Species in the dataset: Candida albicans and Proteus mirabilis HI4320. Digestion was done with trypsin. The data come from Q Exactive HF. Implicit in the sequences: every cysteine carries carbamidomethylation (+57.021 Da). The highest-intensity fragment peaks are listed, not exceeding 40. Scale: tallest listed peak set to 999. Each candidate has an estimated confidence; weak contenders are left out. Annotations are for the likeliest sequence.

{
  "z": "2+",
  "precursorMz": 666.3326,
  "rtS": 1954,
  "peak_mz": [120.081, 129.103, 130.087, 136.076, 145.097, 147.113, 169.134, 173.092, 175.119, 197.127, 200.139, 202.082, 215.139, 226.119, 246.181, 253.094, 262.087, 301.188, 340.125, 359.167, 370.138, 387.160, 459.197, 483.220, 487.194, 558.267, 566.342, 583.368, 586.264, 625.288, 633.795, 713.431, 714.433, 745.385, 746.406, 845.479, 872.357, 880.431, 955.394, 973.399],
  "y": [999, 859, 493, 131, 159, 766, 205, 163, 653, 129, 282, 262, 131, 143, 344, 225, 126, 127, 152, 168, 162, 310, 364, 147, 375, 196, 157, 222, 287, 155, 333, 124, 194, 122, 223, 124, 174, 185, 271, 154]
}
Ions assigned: 147.113 y1, 246.181 y2, 746.406 y7, 845.479 y8, 487.194 b4, 586.264 b5, 872.357 b8, 973.399 b9, 129.103 y1-H2O, 130.087 y1-NH3, 955.394 b9-H2O, 459.197 a4, 558.267 a5, 340.125 int. SDH, 120.081 immonium F
Shortlist:
* FSDHVGDNTLVK (0.99)
PTMs: none; Chemical formula: C58H90N16O20; Theoretical neutral mass: 1330.6517 Da; Precursor mass error: -0.8 ppm; Intensity explained: 54%; Bonds covered: 6 of 11; Protein match: RNA helicase (hrpA, B4ETS2)